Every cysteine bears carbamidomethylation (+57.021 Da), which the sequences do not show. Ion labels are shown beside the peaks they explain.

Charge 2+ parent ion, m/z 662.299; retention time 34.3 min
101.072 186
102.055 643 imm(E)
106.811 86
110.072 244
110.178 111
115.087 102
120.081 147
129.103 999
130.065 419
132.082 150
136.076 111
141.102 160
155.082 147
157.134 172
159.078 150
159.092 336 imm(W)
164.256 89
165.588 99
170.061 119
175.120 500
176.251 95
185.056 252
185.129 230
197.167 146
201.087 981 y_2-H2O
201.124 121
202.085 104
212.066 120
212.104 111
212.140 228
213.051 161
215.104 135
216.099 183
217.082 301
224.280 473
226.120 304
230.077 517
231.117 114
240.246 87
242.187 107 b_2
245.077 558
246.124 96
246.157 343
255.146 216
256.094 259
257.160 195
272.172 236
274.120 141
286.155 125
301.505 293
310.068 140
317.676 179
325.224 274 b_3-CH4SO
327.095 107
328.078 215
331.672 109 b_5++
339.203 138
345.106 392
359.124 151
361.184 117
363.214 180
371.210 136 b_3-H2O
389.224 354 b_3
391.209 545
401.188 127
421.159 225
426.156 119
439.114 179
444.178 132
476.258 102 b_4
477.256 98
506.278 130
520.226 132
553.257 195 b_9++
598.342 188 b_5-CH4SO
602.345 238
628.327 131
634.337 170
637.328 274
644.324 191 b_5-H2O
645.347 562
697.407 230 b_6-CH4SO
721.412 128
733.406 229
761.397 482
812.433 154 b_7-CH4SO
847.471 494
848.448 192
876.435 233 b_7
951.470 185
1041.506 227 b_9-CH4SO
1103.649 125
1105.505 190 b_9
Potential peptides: {"KLM[Oxidation]SWVDNDEA": "99%"}
Modifications: oxidation on M3 | Elemental formula: C56H86N14O21S | Bonds covered: 6 of 10 | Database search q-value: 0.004 | Species: Streptomyces peucetius | Residues whose order the peaks leave open: K1-L2, V6-D7, N8-D9, E10-A11

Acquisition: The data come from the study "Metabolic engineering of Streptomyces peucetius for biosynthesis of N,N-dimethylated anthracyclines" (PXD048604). The sample was sourced from Streptomyces peucetius subsp. caesius. Digestion: trypsin. MS instrument: Q Exactive HF | fragmentation: HCD.